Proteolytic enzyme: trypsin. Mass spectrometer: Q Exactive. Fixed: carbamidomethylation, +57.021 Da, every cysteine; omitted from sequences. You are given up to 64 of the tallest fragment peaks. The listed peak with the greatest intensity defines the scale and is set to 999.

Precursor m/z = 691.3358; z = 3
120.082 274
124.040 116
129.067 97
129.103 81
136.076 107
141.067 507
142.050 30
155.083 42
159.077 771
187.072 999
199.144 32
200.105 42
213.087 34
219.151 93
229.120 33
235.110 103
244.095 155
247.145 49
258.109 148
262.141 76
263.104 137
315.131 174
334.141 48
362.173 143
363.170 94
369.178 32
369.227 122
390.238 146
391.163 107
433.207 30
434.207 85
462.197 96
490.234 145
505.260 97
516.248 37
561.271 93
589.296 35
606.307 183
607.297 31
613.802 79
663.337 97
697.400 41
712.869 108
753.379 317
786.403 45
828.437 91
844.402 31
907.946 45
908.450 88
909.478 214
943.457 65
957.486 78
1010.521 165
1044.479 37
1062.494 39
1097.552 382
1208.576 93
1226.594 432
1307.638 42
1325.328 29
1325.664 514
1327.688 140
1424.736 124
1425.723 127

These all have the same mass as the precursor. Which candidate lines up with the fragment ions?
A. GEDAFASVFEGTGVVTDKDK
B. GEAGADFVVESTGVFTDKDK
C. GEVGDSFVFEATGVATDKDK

B, which is GEAGADFVVESTGVFTDKDK. Tally of matched b and y ions: 6 for A, 20 for B and 6 for C.

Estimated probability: 0.99
Ions assigned: [(120.082, "F immonium"), (129.067, "internal-AG"), (129.103, "y1-H2O"), (159.077, "a2"), (187.072, "b2"), (199.144, "internal-VV"), (200.105, "internal-AGA"), (219.151, "internal-FV-CO"), (229.120, "internal-VE"), (235.110, "internal-DF-CO"), (244.095, "internal-GAD"), (247.145, "internal-FV"), (258.109, "b3"), (262.141, "y2"), (263.104, "internal-DF"), (315.131, "b4"), (334.141, "internal-ADF"), (362.173, "internal-DFV"), (390.238, "y3"), (391.163, "internal-GADF"), (433.207, "internal-ADFV"), (505.260, "y4"), (606.307, "y5"), (613.802, "y11²⁺"), (663.337, "y12²⁺"), (712.869, "y13²⁺"), (753.379, "y6"), (786.403, "y14²⁺"), (907.946, "y17²⁺"), (908.450, "y17²⁺ M+1"), (909.478, "y8"), (943.457, "y18²⁺"), (1010.521, "y9"), (1044.479, "b11-H2O"), (1097.552, "y10"), (1208.576, "y11-H2O"), (1226.594, "y11"), (1307.638, "y12-H2O"), (1325.664, "y12"), (1424.736, "y13")]